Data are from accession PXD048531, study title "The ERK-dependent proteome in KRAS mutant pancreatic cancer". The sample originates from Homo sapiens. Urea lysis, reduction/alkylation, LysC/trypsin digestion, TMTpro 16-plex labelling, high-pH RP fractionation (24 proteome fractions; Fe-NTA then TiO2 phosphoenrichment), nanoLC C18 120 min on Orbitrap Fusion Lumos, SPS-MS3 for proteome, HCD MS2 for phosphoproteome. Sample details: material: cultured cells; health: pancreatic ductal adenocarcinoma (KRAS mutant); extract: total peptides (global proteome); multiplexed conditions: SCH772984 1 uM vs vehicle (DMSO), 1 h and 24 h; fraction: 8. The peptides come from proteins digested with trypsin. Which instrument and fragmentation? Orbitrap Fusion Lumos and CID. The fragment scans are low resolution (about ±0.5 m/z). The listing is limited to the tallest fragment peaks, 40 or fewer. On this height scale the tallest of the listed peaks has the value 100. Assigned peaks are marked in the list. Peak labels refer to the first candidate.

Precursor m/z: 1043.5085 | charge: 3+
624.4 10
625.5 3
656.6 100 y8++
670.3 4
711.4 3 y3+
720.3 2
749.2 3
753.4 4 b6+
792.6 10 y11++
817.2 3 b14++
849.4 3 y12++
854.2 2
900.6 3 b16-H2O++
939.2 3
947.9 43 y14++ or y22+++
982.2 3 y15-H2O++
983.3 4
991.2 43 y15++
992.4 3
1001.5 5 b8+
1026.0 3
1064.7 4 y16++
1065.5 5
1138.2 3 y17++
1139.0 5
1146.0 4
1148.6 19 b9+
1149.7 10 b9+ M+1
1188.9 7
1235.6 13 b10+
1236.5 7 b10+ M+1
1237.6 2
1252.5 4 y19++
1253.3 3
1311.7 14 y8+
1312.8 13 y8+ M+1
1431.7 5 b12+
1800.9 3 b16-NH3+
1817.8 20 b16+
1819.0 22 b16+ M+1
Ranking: {"(+42.01)-MNHTVQTFFSPVNSGQPPNYEM(+15.99)LK(+304.21)": 0.99}
Mods: acetylation on the N-terminus, oxidation on M22 and a TMTpro tag on K24
Calculated monoisotopic mass: 3127.5068 Da
Backbone bonds with an ion: 11 of 23
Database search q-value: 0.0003
Observed mass: 3127.504 Da
Order not fixed by the main ion series: M1-V5, P11-V12, G15-Q16, P17-E21, M22-K24